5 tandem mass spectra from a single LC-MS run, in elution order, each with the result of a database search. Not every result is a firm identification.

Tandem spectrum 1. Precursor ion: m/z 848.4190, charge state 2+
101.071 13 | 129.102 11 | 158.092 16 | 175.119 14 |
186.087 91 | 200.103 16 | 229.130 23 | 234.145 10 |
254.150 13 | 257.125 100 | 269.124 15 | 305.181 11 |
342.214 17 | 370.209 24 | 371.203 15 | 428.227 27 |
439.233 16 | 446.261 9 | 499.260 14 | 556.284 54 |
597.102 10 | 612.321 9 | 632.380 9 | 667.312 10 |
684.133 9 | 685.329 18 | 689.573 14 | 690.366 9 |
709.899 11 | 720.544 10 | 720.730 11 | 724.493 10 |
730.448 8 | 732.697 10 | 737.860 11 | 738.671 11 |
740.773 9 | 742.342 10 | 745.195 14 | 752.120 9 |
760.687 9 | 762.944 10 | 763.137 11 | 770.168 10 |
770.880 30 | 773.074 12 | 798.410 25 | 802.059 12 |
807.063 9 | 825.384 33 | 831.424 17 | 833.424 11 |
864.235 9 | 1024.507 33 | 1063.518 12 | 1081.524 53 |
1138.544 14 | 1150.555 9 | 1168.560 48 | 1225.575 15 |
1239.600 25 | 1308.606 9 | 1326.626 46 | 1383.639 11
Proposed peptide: (cam)-AGAISASGPELEGAGHSK, probability 70% / anything else, probability 30%
Interpreted peaks: {"101.071": "a1", "129.102": "y1-H2O", "158.092": "a2", "186.087": "b2", "229.130": "a3", "234.145": "y2", "257.125": "b3", "342.214": "a4", "370.209": "b4", "371.203": "y3", "428.227": "y4", "439.233": "b5-H2O", "499.260": "y5", "556.284": "y6", "667.312": "y7-H2O", "685.329": "y7", "798.410": "y8", "1024.507": "y10", "1063.518": "y11-H2O", "1081.524": "y11", "1150.555": "y12-H2O", "1168.560": "y12", "1239.600": "y13", "1326.626": "y14"}

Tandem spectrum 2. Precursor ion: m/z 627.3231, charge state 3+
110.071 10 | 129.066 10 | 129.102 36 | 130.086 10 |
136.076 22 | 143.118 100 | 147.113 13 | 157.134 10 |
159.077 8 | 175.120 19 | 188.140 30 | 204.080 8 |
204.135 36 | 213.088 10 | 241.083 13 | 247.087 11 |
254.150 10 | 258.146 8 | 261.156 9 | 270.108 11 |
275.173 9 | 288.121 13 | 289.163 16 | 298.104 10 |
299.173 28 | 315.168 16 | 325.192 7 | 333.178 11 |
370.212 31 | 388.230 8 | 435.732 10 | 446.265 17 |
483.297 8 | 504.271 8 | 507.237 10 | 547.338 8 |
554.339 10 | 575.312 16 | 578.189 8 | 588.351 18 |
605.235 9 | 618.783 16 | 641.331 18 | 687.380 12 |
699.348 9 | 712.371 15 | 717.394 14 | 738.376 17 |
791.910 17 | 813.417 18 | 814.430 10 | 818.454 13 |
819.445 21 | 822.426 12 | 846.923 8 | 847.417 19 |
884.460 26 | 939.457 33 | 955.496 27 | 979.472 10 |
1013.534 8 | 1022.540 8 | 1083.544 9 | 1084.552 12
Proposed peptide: (cam)-LQALANEQAATAHEVEK, probability 75% / anything else, probability 25%
Interpreted peaks: {"110.071": "Imm-H", "129.102": "y1-H2O", "130.086": "y1-NH3", "143.118": "a1", "147.113": "y1", "258.146": "y2-H2O", "299.173": "b2", "315.168": "internal AATA", "370.212": "b3", "483.297": "b4", "504.271": "y4", "554.339": "b5", "641.331": "y5", "699.348": "y13++", "712.371": "y6", "813.417": "y7", "846.923": "y16-NH3++", "884.460": "y8", "955.496": "y9", "1083.544": "y10"}

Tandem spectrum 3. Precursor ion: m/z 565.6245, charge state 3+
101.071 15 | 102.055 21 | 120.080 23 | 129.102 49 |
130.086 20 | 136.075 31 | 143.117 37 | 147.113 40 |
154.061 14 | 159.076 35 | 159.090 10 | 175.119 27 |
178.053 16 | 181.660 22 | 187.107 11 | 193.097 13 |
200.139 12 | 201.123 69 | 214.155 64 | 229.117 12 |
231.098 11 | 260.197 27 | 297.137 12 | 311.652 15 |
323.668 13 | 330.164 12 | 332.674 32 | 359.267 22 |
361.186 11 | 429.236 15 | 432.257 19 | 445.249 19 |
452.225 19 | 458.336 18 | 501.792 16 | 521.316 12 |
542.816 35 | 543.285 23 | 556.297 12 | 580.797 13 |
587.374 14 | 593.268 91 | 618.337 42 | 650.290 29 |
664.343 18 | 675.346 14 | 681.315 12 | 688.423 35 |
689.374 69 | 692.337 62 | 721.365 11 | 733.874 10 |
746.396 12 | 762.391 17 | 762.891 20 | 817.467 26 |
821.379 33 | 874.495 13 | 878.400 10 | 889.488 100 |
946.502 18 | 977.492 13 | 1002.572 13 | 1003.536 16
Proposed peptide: SGRYEVE(cam)ETEVVIK, probability 50% / SGRYEVEE(cam)TEVVIK, probability 25% / anything else, probability 25%
Interpreted peaks for the first candidate: {"102.055": "Imm-E", "129.102": "y1-H2O", "130.086": "y1-NH3", "136.075": "Imm-Y", "147.113": "y1", "260.197": "y2", "297.137": "b5++", "330.164": "internal TEV", "359.267": "y3", "429.236": "internal TEVV", "458.336": "y4", "543.285": "y9-NH3++", "587.374": "y5", "593.268": "b5", "664.343": "a6", "688.423": "y6", "692.337": "b6", "817.467": "y7", "878.400": "b7", "1003.536": "y8"}

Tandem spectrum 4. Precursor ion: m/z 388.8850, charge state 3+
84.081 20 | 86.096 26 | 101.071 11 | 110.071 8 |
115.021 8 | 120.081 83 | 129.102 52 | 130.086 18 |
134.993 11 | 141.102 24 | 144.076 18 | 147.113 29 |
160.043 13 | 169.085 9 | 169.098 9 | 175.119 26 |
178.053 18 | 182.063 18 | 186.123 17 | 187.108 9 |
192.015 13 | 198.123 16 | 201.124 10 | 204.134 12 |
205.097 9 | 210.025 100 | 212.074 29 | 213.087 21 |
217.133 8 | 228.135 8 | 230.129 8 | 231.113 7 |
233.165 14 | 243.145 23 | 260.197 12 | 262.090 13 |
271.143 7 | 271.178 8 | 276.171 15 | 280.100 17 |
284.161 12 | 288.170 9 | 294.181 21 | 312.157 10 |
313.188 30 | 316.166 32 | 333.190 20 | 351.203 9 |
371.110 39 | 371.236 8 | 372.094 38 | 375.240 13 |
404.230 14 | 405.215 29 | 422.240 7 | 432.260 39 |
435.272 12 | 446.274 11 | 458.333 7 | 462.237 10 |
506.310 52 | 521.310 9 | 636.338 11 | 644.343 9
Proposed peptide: (cam)-FKVPDVQFK, probability 75% / FK(cam)VPDVQFK, probability 10% / anything else, probability 15%
Taxon: Mus musculus
Interpreted peaks for the first candidate: {"84.081": "Imm-K-NH3", "101.071": "Imm-Q", "120.081": "Imm-F", "129.102": "y1-H2O", "130.086": "y1-NH3", "147.113": "y1", "205.097": "b1", "276.171": "y2-H2O", "294.181": "y2", "312.157": "internal VPD", "316.166": "b2-NH3", "333.190": "b2", "404.230": "y3-H2O", "405.215": "y3-NH3", "422.240": "y3", "432.260": "b3", "521.310": "y4", "636.338": "y5", "644.343": "b5"}

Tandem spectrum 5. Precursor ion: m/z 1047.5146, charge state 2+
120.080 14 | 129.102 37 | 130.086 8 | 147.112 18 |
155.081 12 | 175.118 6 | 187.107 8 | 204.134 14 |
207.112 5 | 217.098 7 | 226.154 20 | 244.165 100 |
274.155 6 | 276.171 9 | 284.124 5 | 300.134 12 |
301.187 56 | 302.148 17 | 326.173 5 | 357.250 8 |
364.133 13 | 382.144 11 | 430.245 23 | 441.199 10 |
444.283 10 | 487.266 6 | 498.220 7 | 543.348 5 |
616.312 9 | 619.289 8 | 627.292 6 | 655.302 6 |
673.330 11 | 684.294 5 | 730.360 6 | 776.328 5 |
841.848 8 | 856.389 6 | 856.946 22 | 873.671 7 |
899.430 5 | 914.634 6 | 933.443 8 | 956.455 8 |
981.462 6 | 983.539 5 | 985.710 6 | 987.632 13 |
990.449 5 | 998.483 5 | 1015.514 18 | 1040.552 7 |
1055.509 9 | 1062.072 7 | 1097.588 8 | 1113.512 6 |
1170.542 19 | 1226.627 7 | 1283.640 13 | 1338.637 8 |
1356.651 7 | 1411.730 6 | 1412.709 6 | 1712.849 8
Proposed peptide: FSM(ox)PGFKGE(cam)GPEVDVSLPK, probability 40% / FSM(ox)PGFKGEGPE(cam)VDVSLPK, probability 20% / FSM(ox)PGFKGEGPEVD(cam)VSLPK, probability 15% / anything else, probability 25%
Interpreted peaks for the first candidate: {"120.080": "Imm-F", "129.102": "y1-H2O", "130.086": "y1-NH3", "147.112": "y1", "207.112": "a2", "217.098": "b2-H2O", "226.154": "y2-H2O", "244.165": "y2", "284.124": "internal GPE", "302.148": "internal PGF", "326.173": "internal PEV", "357.250": "y3", "364.133": "b3-H2O", "382.144": "b3", "430.245": "internal PGFK", "441.199": "internal PEVD", "444.283": "y4", "487.266": "internal PGFKG", "543.348": "y5", "619.289": "b6-CH4SO", "673.330": "internal PGFKGE(cam)", "776.328": "b14++", "856.946": "y16++", "983.539": "y9", "1015.514": "precursor-CH4SO++", "1040.552": "y10", "1226.627": "y11", "1283.640": "y12", "1411.730": "y13"}

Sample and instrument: Species: Mus musculus. Sample conditions: material: keratinocytes; genotype: Cre-inducible TurboID-MAP3K1 transgenic. Digestion of the proteins employed trypsin. MS2 spectra: HCD, acquired on Orbitrap Eclipse.